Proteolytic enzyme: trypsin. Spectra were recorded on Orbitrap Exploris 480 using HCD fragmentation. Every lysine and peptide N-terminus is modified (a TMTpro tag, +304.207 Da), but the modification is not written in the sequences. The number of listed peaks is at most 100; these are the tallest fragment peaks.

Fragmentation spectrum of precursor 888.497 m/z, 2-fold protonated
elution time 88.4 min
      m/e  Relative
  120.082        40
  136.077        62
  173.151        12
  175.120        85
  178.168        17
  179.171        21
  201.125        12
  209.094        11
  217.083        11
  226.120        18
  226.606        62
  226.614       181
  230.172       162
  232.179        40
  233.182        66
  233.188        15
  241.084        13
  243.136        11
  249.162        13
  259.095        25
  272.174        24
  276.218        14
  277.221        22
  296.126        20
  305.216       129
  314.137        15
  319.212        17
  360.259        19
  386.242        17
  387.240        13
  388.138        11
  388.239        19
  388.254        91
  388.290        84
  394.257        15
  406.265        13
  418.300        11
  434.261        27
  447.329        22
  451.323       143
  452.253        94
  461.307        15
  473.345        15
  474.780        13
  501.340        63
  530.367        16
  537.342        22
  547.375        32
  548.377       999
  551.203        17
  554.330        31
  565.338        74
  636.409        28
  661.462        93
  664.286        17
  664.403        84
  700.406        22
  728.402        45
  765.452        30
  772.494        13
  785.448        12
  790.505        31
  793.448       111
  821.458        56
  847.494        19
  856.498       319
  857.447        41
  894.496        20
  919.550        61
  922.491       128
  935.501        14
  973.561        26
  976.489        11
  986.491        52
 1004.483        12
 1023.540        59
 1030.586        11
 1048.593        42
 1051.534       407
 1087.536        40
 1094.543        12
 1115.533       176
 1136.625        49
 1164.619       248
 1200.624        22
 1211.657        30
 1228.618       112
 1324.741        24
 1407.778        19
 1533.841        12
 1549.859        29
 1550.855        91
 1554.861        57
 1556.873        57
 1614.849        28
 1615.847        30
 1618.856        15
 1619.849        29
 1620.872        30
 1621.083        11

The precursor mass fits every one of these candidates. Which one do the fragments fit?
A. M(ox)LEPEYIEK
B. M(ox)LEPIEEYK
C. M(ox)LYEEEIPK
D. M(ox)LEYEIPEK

It's C: M(ox)LYEEEIPK.

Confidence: almost certain
Fragment assignments: 136.077 Y immonium, 305.216 intact tag, 387.240 y4-NH3 2+, 388.138 int EEE, 451.323 y1, 452.253 b1, 501.340 b2-CH4SO, 530.367 y2-H2O, 537.342 a2, 548.377 y2, 551.203 int YEEE, 565.338 b2, 661.462 y3, 664.403 b3-CH4SO, 700.406 a3, 728.402 b3, 772.494 y4-H2O, 790.505 y4, 793.448 b4-CH4SO, 856.498 parent-CH4SO 2+, 857.447 b4, 919.550 y5, 922.491 b5-CH4SO, 986.491 b5, 1030.586 y6-H2O, 1048.593 y6, 1051.534 b6-CH4SO, 1087.536 a6, 1115.533 b6, 1164.619 b7-CH4SO, 1200.624 a7, 1211.657 y7, 1228.618 b7, 1324.741 y8